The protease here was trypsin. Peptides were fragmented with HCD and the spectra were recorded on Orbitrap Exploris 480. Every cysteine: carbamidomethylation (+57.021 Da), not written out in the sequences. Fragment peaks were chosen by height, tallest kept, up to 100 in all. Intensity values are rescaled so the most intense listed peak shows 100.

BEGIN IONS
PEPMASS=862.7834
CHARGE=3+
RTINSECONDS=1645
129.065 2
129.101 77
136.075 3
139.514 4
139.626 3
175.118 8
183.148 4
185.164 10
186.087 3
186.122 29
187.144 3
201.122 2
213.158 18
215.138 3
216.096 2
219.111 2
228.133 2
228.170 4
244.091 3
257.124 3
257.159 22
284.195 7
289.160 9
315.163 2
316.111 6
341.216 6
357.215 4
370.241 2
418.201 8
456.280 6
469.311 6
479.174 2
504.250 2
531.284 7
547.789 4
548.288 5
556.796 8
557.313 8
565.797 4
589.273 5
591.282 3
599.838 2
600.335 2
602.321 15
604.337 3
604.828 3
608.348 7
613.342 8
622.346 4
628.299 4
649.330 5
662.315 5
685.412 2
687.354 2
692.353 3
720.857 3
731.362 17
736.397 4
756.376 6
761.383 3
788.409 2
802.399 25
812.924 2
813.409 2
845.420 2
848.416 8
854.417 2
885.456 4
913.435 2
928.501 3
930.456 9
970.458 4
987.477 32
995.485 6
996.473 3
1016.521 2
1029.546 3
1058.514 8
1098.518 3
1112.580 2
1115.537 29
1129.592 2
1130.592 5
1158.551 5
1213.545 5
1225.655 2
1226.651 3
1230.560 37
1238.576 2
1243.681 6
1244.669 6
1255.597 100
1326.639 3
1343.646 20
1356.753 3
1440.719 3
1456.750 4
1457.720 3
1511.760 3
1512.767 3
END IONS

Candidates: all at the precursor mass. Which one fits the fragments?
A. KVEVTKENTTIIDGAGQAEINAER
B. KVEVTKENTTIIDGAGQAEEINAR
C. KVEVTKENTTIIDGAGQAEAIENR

Pick C, KVEVTKENTTIIDGAGQAEAIENR. b and y ion matches: 23 for A, 23 for B and 25 for C.

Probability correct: 0.99
Fragment assignments: 129.065 -> internal GA, 175.118 -> y1, 186.087 -> internal GQ, 187.144 -> internal TI-28, 201.122 -> internal VT, 215.138 -> internal TI, 216.096 -> internal NT, 228.170 -> b2, 244.091 -> internal EN, 257.124 -> internal AGQ, 289.160 -> y2, 357.215 -> b3, 418.201 -> y3, 456.280 -> b4, 531.284 -> y4, 556.796 -> b10-18^2, 565.797 -> b10^2, 602.321 -> y5, 613.342 -> b11-18^2, 622.346 -> b11^2, 685.412 -> b6, 731.362 -> y6, 736.397 -> b13^2, 802.399 -> y7, 913.435 -> y8-17, 928.501 -> b8, 930.456 -> y8, 970.458 -> y9-17, 987.477 -> y9, 1029.546 -> b9, 1058.514 -> y10, 1098.518 -> y11-17, 1112.580 -> b10-18, 1115.537 -> y11, 1130.592 -> b10, 1213.545 -> y12-17, 1226.651 -> b11-17, 1230.560 -> y12, 1243.681 -> b11, 1343.646 -> y13, 1356.753 -> b12
Probable second peptide in the scan: VLAGKPYFSVASGGGTGR, 2+, precursor 862.46. Ions: 213.158 -> b2, 284.195 -> b3, 341.216 -> b4, 469.311 -> b5, 504.250 -> y6, 591.282 -> y7, 662.315 -> y8, 761.383 -> y9, 848.416 -> y10, 995.485 -> y11, 1158.551 -> y12, 1255.597 -> y13, 1440.719 -> y15